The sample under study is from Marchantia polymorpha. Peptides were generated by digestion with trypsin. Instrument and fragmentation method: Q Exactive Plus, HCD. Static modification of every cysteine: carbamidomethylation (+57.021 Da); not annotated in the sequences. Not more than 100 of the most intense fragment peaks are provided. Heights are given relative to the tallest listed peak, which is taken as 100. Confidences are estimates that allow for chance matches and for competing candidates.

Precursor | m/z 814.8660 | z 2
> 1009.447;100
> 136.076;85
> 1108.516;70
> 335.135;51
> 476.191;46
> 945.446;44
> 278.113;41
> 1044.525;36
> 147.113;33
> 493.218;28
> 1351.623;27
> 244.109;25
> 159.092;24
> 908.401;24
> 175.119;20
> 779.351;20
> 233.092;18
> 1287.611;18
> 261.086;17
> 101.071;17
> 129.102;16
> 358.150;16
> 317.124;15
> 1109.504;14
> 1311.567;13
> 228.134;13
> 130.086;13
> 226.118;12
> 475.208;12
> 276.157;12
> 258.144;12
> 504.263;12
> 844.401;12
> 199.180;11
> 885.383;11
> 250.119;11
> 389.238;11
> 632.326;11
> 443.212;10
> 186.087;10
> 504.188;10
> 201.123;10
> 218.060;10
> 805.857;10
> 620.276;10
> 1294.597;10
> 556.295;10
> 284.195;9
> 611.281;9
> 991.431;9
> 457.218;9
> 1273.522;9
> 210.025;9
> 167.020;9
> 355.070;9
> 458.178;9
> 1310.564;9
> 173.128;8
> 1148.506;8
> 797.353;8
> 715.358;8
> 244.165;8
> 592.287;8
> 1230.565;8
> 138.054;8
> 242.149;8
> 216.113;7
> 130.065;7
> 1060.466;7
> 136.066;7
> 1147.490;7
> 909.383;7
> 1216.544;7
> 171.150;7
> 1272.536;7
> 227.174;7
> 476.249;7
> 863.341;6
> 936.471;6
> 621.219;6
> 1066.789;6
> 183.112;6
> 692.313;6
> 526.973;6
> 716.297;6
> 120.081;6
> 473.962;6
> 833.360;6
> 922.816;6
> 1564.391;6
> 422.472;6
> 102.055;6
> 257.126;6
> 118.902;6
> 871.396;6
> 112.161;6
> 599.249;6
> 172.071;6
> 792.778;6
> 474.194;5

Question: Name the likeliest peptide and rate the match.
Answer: YNGWVTEM[Oxidation]QDIEK (0.99)

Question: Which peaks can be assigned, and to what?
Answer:
y1 +K 147.11
y2 +E 276.16
y3 +I 389.24
y4 +D 504.26
y5 +Q 632.33
y6 +M[Oxidation] 779.35
y7 +E 908.40
y8 +T 1009.45
y9 +V 1108.52
y10 +W 1294.60
y11 +G 1351.62
b2 +YN 278.11
b3 +G 335.14
b5 +WV 620.28
y1-H2O 129.10
y1-NH3 130.09
y2-H2O 258.14
y6-CH4SO 715.36
y7-CH4SO 844.40
y8-CH4SO 945.45
y8-H2O 991.43
y9-CH4SO 1044.53
y11-CH4SO 1287.61
b2-NH3 261.09
b3-H2O 317.12
b4-NH3 504.19
a2 250.12
a5 592.29
precursor-H2O²⁺ 805.86
int(NG) 172.07
int(VT-CO) 173.13
int(VT-H2O) 183.11
int(VT) 201.12
int(GW-CO) 216.11
int(GW) 244.11
int(NGW) 358.15
int(NGWV) 457.22
Q immonium 101.07
E immonium 102.06
Y immonium 136.08
W immonium 159.09

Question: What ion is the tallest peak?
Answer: Peak m/z 1009.447 -> y8: the last 8 residues (TEMQDIEK), charge 1+.

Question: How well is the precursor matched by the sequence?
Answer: m/z (calc) = 814.8667; error = -0.8 ppm.

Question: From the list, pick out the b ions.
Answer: b2, b3 and b5.

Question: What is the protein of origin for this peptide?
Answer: Zeta-carotene desaturase (Mp_5g14090, A0AAF6BI68), residues 412 to 424; number of other genes with the same peptide: 1.